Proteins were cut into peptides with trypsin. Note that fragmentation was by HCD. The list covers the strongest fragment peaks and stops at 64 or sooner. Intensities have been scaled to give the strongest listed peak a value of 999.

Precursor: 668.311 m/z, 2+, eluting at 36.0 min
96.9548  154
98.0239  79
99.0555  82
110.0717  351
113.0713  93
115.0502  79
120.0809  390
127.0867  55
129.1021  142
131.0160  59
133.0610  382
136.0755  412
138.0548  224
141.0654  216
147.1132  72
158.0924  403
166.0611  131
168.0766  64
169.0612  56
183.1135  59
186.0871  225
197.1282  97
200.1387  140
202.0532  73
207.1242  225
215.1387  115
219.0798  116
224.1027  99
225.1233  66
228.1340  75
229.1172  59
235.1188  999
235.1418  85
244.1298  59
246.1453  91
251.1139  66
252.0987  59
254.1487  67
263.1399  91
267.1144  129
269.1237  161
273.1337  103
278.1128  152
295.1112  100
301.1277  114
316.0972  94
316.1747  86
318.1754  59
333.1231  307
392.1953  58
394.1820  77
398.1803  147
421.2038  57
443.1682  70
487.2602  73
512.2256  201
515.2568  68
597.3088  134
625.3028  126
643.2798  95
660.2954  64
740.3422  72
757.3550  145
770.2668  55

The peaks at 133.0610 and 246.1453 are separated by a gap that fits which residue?
The distance between the peaks is 113.0843, which fits the residue mass of leucine or isoleucine (L/I), 113.0841.

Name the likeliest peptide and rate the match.
1. NAM(ox)FVPHYNLN, near certain

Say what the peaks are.
110.07 imm. H | 115.05 y1-H2O | 120.08 imm. F | 133.06 y1 | 136.08 imm. Y | 158.09 a2 | 168.08 b2-H2O | 169.06 b2-NH3 | 186.09 b2 | 228.13 y2-H2O | 229.12 y2-NH3 | 246.15 y2 | 269.12 b3-CH4SO | 316.10 b3-NH3 | 333.12 b3 | 394.18 int. M(ox)FV | 398.18 b7-H2O^2 | 512.23 int. PHYN | 643.28 y5-NH3 | 740.34 y6-NH3